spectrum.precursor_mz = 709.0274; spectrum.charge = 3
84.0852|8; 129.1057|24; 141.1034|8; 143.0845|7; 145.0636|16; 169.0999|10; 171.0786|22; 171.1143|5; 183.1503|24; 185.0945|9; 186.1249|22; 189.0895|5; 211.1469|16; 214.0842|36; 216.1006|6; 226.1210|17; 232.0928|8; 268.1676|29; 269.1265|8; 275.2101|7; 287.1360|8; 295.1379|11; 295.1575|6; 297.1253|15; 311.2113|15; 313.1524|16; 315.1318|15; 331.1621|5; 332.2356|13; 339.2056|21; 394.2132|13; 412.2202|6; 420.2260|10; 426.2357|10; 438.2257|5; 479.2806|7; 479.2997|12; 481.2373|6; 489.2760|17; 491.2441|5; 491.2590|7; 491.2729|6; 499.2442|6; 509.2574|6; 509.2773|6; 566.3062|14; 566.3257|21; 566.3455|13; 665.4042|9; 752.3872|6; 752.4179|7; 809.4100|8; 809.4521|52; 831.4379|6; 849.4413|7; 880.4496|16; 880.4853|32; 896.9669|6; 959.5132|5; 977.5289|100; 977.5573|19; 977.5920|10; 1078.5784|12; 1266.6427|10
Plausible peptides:
#1 SGSTPLGASTSTTPAGSVSFGKK, firm
Mass error: -4.5 ppm
Matched intensity: 57%
Cleavages seen: 13 of 22
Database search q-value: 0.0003
Neutral mass: 2124.060 Da
Order not fixed by the main ion series: S1-G2, P5-T12
Fragment ions:
- y10, 977.53
- y8, 809.45
- b3-18, 214.08
- y9, 880.49
- internal PLG, 268.17
- internal GK, 186.12
- internal PLGA, 339.21
- y5, 566.33
- internal PAG, 226.12
- y10^2+, 489.28
- b2, 145.06
- internal PAGS, 313.15
- b4-18, 315.13
- y3, 332.24
- y4, 479.30
- y11, 1078.58
- internal SFGK, 420.23
- internal PLGAS, 426.24
- y6, 665.40
- b3, 232.09
- y7, 752.42
- y2, 275.21
- y19^2+, 896.97
- internal PAGSV, 412.22
- y10-18, 959.51
- internal GSVS, 331.16
- internal LG, 171.11

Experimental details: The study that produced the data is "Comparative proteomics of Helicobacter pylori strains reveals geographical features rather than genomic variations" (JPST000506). Conditions of this sample: organism: Helicobacter pylori. The proteins underwent trypsin digestion.